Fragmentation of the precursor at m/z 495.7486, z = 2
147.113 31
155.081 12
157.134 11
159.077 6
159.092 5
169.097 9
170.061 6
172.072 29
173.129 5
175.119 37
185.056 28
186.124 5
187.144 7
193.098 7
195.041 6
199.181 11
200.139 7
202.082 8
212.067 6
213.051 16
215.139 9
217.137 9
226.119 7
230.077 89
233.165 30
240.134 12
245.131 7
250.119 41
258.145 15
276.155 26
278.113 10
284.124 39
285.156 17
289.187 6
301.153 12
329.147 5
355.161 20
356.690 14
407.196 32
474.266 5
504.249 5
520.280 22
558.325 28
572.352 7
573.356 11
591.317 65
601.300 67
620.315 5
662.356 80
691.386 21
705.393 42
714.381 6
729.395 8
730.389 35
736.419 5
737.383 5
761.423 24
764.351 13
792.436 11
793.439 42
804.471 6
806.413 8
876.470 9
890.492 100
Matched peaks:
m/z 230.077: b_2
m/z 662.356: y_6
m/z 591.317: y_5
m/z 407.196: y_3
m/z 147.113: y_1
m/z 276.155: y_2
m/z 761.423: y_7
m/z 520.280: y_4
m/z 285.156: int(NVA)
m/z 213.051: b_2-NH3
m/z 258.145: y_2-H2O
m/z 301.153: a_3
m/z 202.082: a_2
m/z 212.067: b_2-H2O
m/z 329.147: b_3
Possible peptides: {"DNVAALMEK": 0.99}
Mods: none | Monoisotopic mass: 989.4852 Da | Mass error: -2.6 ppm | Matched intensity: 35% | Backbone bonds with an ion: 7 of 8 | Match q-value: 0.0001 | Protein: Serine/threonine-protein kinase VRK1 (Vrk1, Q80X41) | Precursor neutral mass: 989.483 Da | Order taken from the database: D1-N2

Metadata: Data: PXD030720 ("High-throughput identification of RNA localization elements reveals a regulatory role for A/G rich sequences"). Source species: Mus musculus. The peptides come from proteins digested with trypsin. Analysis was carried out on Q Exactive HF. Fragment m/z values are singly charged equivalents where a charge could be assigned, and as recorded otherwise.